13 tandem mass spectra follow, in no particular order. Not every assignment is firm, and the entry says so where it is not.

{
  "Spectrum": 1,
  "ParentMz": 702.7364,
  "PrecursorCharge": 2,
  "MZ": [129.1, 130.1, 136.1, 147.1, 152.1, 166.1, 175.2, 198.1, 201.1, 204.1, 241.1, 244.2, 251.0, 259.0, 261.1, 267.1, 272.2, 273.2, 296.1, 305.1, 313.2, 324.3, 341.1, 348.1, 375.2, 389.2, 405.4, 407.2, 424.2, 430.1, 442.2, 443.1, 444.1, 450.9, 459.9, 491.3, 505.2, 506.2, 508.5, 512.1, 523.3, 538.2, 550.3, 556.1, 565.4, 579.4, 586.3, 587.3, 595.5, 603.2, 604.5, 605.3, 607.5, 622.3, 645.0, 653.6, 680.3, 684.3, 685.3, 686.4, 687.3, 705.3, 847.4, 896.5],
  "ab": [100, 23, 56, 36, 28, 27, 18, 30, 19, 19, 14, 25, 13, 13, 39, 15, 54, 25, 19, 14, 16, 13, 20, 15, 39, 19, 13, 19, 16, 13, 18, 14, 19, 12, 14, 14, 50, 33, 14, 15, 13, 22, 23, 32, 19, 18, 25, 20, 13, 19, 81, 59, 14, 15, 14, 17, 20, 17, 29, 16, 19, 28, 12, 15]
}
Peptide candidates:
1) KS(+79.97)S(+79.97)GT(+79.97)PTMNGGK (confidence 50%)
2) KS(+79.97)SGT(+79.97)PT(+79.97)MNGGK (confidence 25%)
3) KS(+79.97)S(+79.97)GTPT(+79.97)MNGGK (confidence 20%)
The site of the modification is ambiguous.
From protein: Fibroblast growth factor 12 (Fgf12, P61329)
Fragment annotation (first sequence):
129.1 y1-H2O
147.1 y1
198.1 b2-H3PO4
204.1 y2
244.2 y3-NH3
261.1 y3
296.1 b2
375.2 y4
603.2 b5-H3PO4
607.5 y6

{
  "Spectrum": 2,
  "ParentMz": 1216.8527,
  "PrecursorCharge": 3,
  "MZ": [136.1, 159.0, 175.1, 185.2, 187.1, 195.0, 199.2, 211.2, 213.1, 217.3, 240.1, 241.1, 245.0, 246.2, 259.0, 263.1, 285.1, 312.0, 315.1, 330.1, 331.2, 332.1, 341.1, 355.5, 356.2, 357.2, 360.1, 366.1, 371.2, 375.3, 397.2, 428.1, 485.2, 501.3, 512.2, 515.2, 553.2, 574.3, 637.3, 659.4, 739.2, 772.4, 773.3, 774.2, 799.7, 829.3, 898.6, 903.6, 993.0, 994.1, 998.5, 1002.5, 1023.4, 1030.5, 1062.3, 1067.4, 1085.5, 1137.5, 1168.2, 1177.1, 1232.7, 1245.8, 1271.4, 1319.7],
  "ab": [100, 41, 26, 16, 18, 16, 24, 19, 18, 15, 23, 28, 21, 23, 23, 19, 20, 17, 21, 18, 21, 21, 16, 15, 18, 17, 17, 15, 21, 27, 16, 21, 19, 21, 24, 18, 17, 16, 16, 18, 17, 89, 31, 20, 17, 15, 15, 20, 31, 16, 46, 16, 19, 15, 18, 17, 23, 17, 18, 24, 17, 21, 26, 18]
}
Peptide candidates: no reliable match

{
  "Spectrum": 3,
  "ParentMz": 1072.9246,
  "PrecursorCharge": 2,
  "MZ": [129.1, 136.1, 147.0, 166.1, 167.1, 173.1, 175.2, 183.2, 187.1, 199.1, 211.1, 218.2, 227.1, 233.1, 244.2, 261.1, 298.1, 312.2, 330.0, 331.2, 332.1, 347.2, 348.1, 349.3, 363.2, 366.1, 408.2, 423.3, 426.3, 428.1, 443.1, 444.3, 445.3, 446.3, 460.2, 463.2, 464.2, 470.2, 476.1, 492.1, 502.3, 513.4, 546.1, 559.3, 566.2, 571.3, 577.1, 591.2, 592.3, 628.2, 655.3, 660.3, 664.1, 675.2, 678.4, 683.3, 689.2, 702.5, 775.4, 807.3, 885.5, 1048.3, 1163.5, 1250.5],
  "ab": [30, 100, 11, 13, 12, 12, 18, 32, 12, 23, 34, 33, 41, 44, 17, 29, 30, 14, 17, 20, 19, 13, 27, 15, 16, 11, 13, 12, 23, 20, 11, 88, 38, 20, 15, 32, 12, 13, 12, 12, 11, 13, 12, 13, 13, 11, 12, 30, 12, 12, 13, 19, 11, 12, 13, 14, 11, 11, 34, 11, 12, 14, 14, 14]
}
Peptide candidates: unknown

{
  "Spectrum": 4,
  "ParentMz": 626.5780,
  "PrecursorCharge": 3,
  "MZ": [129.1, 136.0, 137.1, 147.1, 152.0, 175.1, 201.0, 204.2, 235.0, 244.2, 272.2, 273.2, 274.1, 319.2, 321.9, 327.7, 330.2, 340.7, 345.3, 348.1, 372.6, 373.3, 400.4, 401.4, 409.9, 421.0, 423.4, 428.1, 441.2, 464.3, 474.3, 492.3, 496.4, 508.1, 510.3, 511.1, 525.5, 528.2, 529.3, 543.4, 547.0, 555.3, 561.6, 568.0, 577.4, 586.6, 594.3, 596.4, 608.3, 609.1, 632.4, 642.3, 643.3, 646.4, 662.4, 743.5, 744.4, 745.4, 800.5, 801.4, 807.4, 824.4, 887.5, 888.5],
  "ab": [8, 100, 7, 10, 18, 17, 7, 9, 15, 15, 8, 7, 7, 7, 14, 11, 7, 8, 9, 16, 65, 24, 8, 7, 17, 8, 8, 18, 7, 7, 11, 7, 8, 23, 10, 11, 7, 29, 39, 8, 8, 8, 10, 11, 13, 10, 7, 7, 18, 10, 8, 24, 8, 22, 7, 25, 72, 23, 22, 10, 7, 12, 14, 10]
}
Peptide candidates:
1) HPSHS(+79.97)TS(+79.97)PSGPGDEVAR (confidence 35%)
2) HPS(+79.97)HSTS(+79.97)PSGPGDEVAR (confidence 25%)
3) HPSHST(+79.97)S(+79.97)PSGPGDEVAR (confidence 25%)
4) HPSHS(+79.97)T(+79.97)SPSGPGDEVAR (confidence 5%)
The site of the modification is ambiguous.
From protein: Arfaptin-2 (Arfip2, Q8K221)
Fragment annotation (first sequence):
175.1 y1
235.0 b2
345.3 y3
372.6 y7++
441.2 b4-H2O
474.3 y4
496.4 b8++
528.2 b5-H3PO4
596.4 b12-H3PO4++
646.4 y6
743.5 y7
800.5 y8
801.4 y8 iso1
887.5 y9
888.5 y9 iso1

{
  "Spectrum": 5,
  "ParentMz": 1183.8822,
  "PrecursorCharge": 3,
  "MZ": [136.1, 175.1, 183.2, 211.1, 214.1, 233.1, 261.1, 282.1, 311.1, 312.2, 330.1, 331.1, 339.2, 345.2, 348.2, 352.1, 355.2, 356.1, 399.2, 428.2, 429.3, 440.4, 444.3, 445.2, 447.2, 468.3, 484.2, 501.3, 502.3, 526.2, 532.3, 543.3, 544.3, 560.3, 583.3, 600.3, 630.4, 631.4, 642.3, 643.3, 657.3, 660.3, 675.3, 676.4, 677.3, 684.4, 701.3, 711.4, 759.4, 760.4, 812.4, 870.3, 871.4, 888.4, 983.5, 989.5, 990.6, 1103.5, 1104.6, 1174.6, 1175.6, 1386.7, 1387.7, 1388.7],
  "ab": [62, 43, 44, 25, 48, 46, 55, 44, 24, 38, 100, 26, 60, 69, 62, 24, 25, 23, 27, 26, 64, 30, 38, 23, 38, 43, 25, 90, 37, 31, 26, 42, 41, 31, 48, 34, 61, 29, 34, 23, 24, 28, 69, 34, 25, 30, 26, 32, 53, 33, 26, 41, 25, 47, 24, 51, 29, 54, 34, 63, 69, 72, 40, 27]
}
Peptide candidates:
1) VNPYSVIDITPLQEDQPSS(+79.97)PDANTEEEGVGLR (confidence 80%)
2) VNPYSVIDITPLQEDQPS(+79.97)SPDANTEEEGVGLR (confidence 15%)
The site of the modification is ambiguous.
From protein: Rho guanine nucleotide exchange factor 10 (Arhgef10, Q8C033)
Fragment annotation (first sequence):
136.1 Y immonium
175.1 y1
214.1 b2
311.1 b3
345.2 y3
444.3 y4
501.3 y5
502.3 y5 iso1
543.3 b5-H2O
630.4 y6
631.4 y6 iso1
642.3 b6-H2O
660.3 b6
759.4 y7
760.4 y7 iso1
888.4 y8 or b8
983.5 b9-H2O
989.5 y9
990.6 y9 iso1
1103.5 y10
1104.6 y10 iso1
1174.6 y11
1386.7 y13
1387.7 y13 iso1

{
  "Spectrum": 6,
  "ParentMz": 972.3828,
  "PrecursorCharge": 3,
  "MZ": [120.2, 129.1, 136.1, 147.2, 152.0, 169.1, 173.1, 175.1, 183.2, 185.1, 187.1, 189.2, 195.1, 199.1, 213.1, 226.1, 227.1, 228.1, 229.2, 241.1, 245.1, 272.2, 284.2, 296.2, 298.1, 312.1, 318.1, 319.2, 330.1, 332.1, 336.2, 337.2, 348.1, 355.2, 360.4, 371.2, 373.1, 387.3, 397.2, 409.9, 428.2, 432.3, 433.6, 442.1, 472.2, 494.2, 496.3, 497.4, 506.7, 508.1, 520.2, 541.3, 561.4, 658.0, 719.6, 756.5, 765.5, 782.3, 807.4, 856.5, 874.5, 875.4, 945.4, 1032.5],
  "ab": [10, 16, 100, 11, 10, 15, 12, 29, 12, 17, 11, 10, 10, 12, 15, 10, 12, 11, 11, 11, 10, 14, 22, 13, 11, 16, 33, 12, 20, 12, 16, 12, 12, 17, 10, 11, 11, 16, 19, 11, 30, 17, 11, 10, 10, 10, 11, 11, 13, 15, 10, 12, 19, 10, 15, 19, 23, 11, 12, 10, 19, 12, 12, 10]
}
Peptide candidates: not identified

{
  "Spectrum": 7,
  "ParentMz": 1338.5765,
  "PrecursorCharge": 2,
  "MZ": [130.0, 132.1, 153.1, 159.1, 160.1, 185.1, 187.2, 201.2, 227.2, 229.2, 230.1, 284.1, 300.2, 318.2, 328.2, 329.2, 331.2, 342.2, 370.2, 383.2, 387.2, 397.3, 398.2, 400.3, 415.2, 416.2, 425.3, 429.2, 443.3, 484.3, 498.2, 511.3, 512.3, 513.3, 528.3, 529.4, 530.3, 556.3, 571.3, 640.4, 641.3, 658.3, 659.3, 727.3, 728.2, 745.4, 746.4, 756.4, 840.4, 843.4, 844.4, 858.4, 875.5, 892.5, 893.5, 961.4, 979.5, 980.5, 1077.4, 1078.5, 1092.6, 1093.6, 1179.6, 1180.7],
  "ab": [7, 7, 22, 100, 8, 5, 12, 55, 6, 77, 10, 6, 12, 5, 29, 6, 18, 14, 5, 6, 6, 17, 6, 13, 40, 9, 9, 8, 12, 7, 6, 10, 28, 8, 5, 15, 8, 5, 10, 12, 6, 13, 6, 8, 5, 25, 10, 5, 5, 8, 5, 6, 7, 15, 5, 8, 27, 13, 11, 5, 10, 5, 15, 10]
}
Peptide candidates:
1) DLWPMVSPEDTQSLSFSEES(+79.97)PSK (confidence 98%)
Molecular formula: C113H171N26O45PS; From protein: Microtubule-associated protein 1A (Map1a, Q9QYR6); Residues the ladder does not order: D1-L2, M5-L14, S15-F16, P21-K23
Fragment annotation:
130.0 y1-NH3
159.1 W immonium
201.2 a2
229.2 b2
331.2 y3
387.2 a3
397.3 b3-H2O
400.3 y4-H3PO4
415.2 b3
416.2 b3 iso1
484.3 a4
498.2 y4
512.3 b4
513.3 b4 iso1
529.4 y5-H3PO4
658.3 y6-H3PO4
659.3 y6-H3PO4 iso1
745.4 y7-H3PO4
746.4 y7-H3PO4 iso1
756.4 y6
843.4 y7
844.4 y7 iso1
875.5 y16-H3PO4++
892.5 y8-H3PO4
893.5 y8-H3PO4 iso1
979.5 y9-H3PO4
980.5 y9-H3PO4 iso1
1077.4 y9
1078.5 y9 iso1
1092.6 y10-H3PO4
1093.6 y10-H3PO4 iso1
1179.6 y11-H3PO4
1180.7 y11-H3PO4 iso1

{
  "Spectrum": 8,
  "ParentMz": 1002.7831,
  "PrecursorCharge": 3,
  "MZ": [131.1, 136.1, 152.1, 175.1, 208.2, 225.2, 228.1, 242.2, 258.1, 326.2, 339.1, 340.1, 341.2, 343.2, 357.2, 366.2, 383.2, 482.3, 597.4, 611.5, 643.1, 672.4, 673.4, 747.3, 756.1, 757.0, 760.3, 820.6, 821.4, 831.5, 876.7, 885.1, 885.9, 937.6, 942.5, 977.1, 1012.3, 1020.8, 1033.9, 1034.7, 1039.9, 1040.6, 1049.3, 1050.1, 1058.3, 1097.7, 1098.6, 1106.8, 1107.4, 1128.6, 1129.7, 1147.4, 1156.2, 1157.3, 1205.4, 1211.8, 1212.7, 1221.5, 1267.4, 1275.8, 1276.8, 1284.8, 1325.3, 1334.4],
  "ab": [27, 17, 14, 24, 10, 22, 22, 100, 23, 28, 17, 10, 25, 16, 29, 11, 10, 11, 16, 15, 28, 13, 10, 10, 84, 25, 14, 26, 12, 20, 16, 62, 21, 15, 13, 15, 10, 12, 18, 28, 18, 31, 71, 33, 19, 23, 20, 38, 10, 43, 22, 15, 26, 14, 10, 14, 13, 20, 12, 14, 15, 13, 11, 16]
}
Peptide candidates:
1) IQVQEVDGSS(+79.97)DEEPERPAEASATSAPAR (confidence 75%)
2) IQVQEVDGS(+79.97)SDEEPERPAEASATSAPAR (confidence 25%)
The site of the modification is ambiguous.
From protein: Sperm-associated antigen 1 (Spag1, Q80ZX8)
Fragment annotation (first sequence):
175.1 y1
225.2 b2-NH3
228.1 y2-H2O
242.2 b2
326.2 y3-NH3
341.2 b3
343.2 y3
643.1 y13++
756.1 y15++
760.3 y8
820.6 y16++
831.5 y9
885.1 y17++
942.5 y18++ or y10-H2O
977.1 y19-H3PO4++
1020.8 y20-H3PO4++
1049.3 y21-H3PO4++
1106.8 y22-H3PO4++
1128.6 y12
1129.7 y12 iso1
1205.4 y23++
1221.5 b11-NH3
1284.8 y13

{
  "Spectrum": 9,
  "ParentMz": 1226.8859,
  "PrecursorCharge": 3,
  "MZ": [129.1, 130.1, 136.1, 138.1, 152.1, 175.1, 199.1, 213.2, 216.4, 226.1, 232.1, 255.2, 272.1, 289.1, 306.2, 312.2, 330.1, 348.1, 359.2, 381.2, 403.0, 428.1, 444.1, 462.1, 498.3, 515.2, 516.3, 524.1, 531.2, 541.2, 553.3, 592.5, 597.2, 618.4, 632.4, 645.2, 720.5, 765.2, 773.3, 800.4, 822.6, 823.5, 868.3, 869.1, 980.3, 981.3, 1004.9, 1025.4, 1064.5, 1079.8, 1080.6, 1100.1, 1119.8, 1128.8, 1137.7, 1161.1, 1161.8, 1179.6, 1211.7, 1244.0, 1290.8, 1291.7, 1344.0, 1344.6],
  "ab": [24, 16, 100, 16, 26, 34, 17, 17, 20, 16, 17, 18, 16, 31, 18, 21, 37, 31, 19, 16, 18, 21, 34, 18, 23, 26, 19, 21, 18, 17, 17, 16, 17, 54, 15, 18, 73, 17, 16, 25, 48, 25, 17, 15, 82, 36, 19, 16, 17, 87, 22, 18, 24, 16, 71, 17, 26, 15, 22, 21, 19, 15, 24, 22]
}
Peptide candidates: unidentified

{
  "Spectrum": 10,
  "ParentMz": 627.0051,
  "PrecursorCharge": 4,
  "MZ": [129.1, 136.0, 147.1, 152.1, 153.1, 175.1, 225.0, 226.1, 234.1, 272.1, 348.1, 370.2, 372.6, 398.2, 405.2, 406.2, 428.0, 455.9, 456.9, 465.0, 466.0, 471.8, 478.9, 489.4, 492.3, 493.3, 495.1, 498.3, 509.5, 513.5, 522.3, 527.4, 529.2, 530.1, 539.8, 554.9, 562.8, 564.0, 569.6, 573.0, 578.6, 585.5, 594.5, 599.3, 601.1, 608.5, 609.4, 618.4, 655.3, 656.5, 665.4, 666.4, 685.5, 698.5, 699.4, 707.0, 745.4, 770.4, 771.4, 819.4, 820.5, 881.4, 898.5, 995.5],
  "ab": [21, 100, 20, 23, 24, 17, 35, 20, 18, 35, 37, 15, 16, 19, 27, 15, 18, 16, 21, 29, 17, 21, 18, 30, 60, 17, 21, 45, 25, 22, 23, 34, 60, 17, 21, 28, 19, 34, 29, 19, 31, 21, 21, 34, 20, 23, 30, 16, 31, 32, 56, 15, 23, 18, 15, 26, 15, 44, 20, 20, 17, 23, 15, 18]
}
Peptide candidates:
1) HSGFSTSDHSTANT(+79.97)PQDYSGNSK (confidence 90%)
Molecular formula: C99H146N31O44P; From protein: Phosphatidylinositol-3-phosphate phosphatase MTMR7 (Mtmr7, Q9Z2C9); Residues the ladder does not order: H1-S2, G3-H9, T14-P15
Fragment annotation:
129.1 y1-H2O
136.0 Y immonium
147.1 y1
225.0 b2
234.1 y2
348.1 y3
405.2 y4
478.9 b9++
492.3 y5
493.3 y5 iso1
522.3 b10++
573.0 b11++
599.3 b6-H2O or b12-H2O++
608.5 b12++
655.3 y6
656.5 b13-H2O++
665.4 b13++
707.0 b14-H3PO4++
770.4 y7
771.4 y7 iso1
819.4 b8 or b16-H3PO4++
898.5 y8
995.5 y18++ or y9

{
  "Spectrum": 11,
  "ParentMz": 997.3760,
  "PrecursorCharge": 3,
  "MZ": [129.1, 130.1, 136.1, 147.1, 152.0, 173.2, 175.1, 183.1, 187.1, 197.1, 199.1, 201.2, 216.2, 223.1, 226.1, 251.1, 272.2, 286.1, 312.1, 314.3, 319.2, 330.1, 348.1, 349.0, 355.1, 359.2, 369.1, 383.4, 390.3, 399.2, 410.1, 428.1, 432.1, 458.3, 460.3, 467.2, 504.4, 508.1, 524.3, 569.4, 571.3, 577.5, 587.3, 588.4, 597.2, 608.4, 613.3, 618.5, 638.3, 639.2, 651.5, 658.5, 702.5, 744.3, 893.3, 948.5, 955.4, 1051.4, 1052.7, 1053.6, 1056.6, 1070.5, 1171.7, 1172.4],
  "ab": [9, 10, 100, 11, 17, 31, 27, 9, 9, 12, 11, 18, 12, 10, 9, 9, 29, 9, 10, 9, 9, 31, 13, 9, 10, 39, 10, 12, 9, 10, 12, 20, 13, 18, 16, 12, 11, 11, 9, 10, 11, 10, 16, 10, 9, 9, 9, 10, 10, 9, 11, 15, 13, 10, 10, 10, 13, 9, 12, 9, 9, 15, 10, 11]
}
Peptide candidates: none found

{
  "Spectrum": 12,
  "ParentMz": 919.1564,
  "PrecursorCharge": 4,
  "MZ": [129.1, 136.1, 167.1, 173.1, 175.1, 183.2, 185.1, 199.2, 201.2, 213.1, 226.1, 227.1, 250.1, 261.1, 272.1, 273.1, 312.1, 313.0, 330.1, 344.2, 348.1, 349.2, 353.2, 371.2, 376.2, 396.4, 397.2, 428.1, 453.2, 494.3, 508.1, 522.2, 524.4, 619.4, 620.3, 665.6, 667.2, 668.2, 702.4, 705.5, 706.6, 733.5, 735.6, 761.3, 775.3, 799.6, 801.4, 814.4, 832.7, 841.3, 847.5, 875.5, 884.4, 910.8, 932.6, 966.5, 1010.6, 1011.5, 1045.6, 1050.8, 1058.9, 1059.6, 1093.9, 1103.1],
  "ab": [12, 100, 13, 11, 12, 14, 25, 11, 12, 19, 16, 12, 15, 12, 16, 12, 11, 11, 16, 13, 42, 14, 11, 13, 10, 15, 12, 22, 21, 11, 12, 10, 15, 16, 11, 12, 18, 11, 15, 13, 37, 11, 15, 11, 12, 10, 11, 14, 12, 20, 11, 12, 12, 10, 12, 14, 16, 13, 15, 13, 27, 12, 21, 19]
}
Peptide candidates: unknown

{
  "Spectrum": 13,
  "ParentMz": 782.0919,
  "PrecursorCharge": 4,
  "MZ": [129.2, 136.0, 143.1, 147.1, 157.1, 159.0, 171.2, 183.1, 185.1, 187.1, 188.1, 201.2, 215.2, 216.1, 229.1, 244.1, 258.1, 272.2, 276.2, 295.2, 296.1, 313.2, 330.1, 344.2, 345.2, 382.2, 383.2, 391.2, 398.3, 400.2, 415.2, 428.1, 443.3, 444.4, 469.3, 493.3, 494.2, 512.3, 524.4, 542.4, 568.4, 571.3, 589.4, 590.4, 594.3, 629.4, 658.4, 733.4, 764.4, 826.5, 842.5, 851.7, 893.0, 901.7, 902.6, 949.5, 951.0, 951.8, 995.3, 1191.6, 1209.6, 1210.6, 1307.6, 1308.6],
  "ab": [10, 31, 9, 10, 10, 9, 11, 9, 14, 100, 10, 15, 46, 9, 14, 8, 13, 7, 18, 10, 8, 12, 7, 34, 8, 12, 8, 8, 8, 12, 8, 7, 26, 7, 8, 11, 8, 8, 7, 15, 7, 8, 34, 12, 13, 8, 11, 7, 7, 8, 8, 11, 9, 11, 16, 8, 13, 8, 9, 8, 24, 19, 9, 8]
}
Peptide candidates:
1) TLEVVSPSQSVTGSAGHT(+79.97)PYYQS(+79.97)PTDEK (confidence 40%)
2) TLEVVSPSQSVTGS(+79.97)AGHTPYYQS(+79.97)PTDEK (confidence 20%)
3) TLEVVSPSQSVT(+79.97)GSAGHTPYYQS(+79.97)PTDEK (confidence 20%)
The site of the modification is ambiguous.
From protein: Microtubule-associated protein 1B (Map1b, P14873)
Fragment annotation (first sequence):
129.2 y1-H2O
136.0 Y immonium
147.1 y1
187.1 a2
215.2 b2
258.1 y2-H2O
276.2 y2
295.2 y5++
344.2 b3
391.2 y3
415.2 a4
443.3 b4
444.4 b4 iso1
542.4 b5
571.3 y5-H2O
589.4 y5
590.4 y5 iso1
629.4 b6
658.4 y6-H3PO4
764.4 y12-H3PO4++
951.0 y17-H3PO4++
1191.6 y21-H2O++
1209.6 y10-H3PO4
1307.6 y10

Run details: Species of origin: Mus musculus. Measured on Orbitrap Fusion Lumos. Fragments were measured at unit resolution, so match them within 0.5 m/z.